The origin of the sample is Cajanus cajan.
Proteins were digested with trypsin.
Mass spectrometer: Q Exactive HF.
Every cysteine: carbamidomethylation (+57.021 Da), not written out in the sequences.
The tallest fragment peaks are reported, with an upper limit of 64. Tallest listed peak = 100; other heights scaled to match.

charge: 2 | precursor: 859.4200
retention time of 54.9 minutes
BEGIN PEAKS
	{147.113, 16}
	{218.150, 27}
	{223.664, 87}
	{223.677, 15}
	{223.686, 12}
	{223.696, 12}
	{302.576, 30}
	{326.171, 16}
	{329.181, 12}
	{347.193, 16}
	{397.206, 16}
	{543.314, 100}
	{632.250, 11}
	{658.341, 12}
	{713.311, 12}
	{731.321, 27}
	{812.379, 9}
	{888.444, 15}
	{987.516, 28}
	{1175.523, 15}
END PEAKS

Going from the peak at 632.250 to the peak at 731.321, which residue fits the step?
Subtraction gives 99.071, which matches the residue mass of valine (V) (99.068).

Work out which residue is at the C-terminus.
Lysine (K)

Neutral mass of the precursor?
Neutral mass = 2 × (m/z − 1.00728) = 1716.825 Da.

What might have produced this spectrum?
{"EGSKDDVVMVDPVEAK": 0.99}

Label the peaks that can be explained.
147.113: y1 | 218.150: y2 | 347.193: y3 | 543.314: y5 | 658.341: y6 | 888.444: y8 | 987.516: y9 | 632.250: b6 | 731.321: b7 | 1175.523: b11 | 329.181: y3-18 | 713.311: b7-18 | 812.379: b8-18 | 326.171: PVE internal | 397.206: PVEA internal

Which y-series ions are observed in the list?
y1, y2, y3, y5, y6, y8 and y9.